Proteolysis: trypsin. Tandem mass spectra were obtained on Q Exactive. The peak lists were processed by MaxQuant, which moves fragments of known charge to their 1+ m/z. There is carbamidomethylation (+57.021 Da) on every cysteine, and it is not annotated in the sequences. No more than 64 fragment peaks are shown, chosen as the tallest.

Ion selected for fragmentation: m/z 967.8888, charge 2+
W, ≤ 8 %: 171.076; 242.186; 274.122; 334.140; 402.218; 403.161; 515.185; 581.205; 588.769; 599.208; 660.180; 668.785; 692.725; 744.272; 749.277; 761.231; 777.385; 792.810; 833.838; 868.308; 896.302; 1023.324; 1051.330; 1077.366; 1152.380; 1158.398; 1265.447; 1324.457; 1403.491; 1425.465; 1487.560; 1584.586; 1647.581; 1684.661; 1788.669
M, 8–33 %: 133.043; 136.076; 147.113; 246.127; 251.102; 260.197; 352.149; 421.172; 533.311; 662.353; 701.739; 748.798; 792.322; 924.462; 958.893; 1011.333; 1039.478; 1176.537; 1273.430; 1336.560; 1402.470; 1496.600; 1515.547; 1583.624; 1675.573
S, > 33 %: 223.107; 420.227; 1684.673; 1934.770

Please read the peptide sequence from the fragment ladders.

With a charge of 2+, the precursor at m/z 967.8888 amounts to 1933.763 Da as a neutral molecule.

Starting from water plus a proton (19.018), the y series reads from the C-terminus:
y1 147.113: +128.095 = K
y2 260.197: +113.084 = L/I
y3 420.227: +160.030 = C(+57.02)
y4 533.311: +113.084 = L/I
y5 662.353: +129.042 = E
y6 777.385: +115.032 = D
y7 924.462: +147.077 = F
y8 1039.478: +115.016 = D
y9 1176.537: +137.059 = H
y10 1336.560: +160.023 = C(+57.02)
y11 1496.600: +160.040 = C(+57.02)
y12 1583.624: +87.024 = S
y13 1684.673: +101.049 = T
Taking the last y ion from MH+ leaves 250.10 = a mass that would fit S + Y

b-ion ladder, read starting at the N-terminus, from a single proton (1.007):
b2 251.102: +250.095 = a mass that would fit S + Y
b3 352.149: +101.047 = T
b5 599.208: +247.059 = a mass that would fit C(+57.02) + S
b7 896.302: +297.094 = a mass that would fit C(+57.02) + H
b8 1011.333: +115.031 = D
b9 1158.398: +147.065 = F
b10 1273.430: +115.032 = D
b11 1402.470: +129.040 = E
b12 1515.547: +113.077 = L/I
b13 1675.573: +160.026 = C(+57.02)
b14 1788.669: +113.096 = L/I
Last b ion to whole peptide (MH+, less water): 128.09 = K

Sequence with mass gaps: <250.095>TSCCHDFDELCLK. Mass does not tell L from I, so L stands for either.

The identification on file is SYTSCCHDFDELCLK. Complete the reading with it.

250.095 Da is SY, whose residues add up to 250.095.
Its calculated mass is 1933.764 Da, and the precursor gives 1933.763.

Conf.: 99%
Fragment ions:
mz,ion
1934.770,prec+
223.107,a2+
1684.673,y13+
420.227,y3+
251.102,b2+
260.197,y2+
147.113,y1+
133.043,imm(C(cam))
1402.470,b11+
1176.537,y9+
1515.547,b12+
1273.430,b10+
792.322,y12++
1039.478,y8+
533.311,y4+
662.353,y5+
1011.333,b8+
1336.560,y10+
924.462,y7+
352.149,b3+
1583.624,y12+
1675.573,b13+
748.798,y11++
958.893,prec-H2O++
246.127,internal LC-CO
701.739,b11++
136.076,imm(Y)
421.172,b4-H2O+
1496.600,y11+
403.161,internal ELC
334.140,b3-H2O+
668.785,y10++
274.122,internal LC
1788.669,b14+
777.385,y6+
692.725,b11-H2O++
1487.560,a12+
896.302,b7+
833.838,y13-H2O++
868.308,a7+
1158.398,b9+
588.769,y9++
749.277,b12-H2O++
242.186,y2-H2O+
581.205,b5-H2O+
1647.581,a13+
515.185,internal HDFD
599.208,b5+
402.218,y3-H2O+